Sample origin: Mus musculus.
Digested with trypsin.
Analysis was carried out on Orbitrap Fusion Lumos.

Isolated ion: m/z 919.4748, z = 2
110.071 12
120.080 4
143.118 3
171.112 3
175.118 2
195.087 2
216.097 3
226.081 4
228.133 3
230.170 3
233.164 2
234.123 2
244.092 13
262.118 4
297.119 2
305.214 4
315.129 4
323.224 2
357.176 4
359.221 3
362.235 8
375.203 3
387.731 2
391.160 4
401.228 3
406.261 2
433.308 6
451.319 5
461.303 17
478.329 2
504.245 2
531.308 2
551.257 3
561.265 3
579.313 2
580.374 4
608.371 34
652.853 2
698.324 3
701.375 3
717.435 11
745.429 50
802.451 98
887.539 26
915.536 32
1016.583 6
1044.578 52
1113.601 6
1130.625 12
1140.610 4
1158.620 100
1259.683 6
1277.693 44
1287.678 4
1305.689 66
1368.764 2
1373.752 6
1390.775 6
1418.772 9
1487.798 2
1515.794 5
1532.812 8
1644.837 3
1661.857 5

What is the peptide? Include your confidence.
1. (+304.21)-GVFHGIENFINEAS, very strong, 99%

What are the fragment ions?
  362.235 b1
  461.303 b2
  608.371 b3
  745.429 b4
  802.451 b5
  915.536 b6
  1044.578 b7
  1158.620 b8
  1305.689 b9
  1418.772 b10
  1532.812 b11
  1661.857 b12
  1140.610 b8-H2O
  1287.678 b9-H2O
  701.375 b10-NH3 2+
  1515.794 b11-NH3
  1644.837 b12-NH3
  433.308 a2
  580.374 a3
  717.435 a4
  887.539 a6
  1016.583 a7
  1130.625 a8
  1277.693 a9
  1390.775 a10
  143.118 internal-GI-CO
  171.112 internal-GI
  195.087 internal-HG
  216.097 internal-EN-CO
  226.081 internal-EN-H2O
  228.133 internal-IN
  234.123 internal-NF-CO
  244.092 internal-EN
  262.118 internal-NF
  297.119 internal-NEA-H2O
  315.129 internal-NEA
  357.176 internal-IEN
  375.203 internal-NFI
  391.160 internal-ENF
  504.245 internal-IENF
  110.071 Imm-H
  120.080 Imm-F
  305.214 tag ion